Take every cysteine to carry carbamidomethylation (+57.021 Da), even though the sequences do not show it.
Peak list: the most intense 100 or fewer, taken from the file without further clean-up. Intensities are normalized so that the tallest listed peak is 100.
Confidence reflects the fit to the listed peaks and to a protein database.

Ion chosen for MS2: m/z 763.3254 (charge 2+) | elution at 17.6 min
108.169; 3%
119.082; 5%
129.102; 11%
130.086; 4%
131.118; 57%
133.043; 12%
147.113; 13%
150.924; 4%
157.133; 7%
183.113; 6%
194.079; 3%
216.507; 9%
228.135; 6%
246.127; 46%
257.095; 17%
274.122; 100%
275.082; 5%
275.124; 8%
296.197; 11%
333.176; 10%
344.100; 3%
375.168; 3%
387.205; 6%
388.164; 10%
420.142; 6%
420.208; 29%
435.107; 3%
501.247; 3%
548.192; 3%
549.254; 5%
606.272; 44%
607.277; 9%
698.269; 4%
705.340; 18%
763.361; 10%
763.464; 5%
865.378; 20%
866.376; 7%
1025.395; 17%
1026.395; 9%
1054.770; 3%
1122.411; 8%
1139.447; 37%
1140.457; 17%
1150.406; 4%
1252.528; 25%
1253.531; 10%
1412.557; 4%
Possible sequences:
1) LCINCCVGESGEK: 99%
Modified residues: only the fixed ones; Precursor mass error: -0.5 ppm; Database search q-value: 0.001; Source protein: 60S ribosomal protein L11 (H312_03536, A0A059EWL0); Position in protein: 17-29; Neutral mass: 1524.636 Da; Stretches of unproven order: G11-E12
Assignments:
274.12	b2
246.13	a2
606.27	y6
1139.45	y10
420.21	y4
1252.53	y11
865.38	y8
705.34	y7
1025.40	y9
1140.46	y10 isotope
147.11	y1
133.04	immonium C(cam)
129.10	y1-H2O
388.16	int(CIN)
333.18	y3
1253.53	y11 isotope
607.28	y6 isotope
1026.40	y9 isotope
1122.41	y10-NH3
275.12	b2 isotope
866.38	y8 isotope
387.21	b3
228.14	int(IN)
549.25	y5
275.08	int(NC)
130.09	y1-NH3
1412.56	y12
698.27	y12-NH3++
548.19	int(CINC)
501.25	b4

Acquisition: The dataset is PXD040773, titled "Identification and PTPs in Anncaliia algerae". Species sampled: Anncaliia algerae. Spores germinated 2 h at 20 °C; polar tubes sonicated and purified by centrifugation; proteins extracted (total SDS/DTT, SDS, or sequential SDS then DTT), trypsin digested; nano-LC C18, Q Exactive HF-X, data-dependent acquisition, Mascot search. The sample: material: purified polar tubes from germinated spores; extract: 2.5% SDS extract. The peptides result from digestion with trypsin. MS/MS fragmentation: HCD.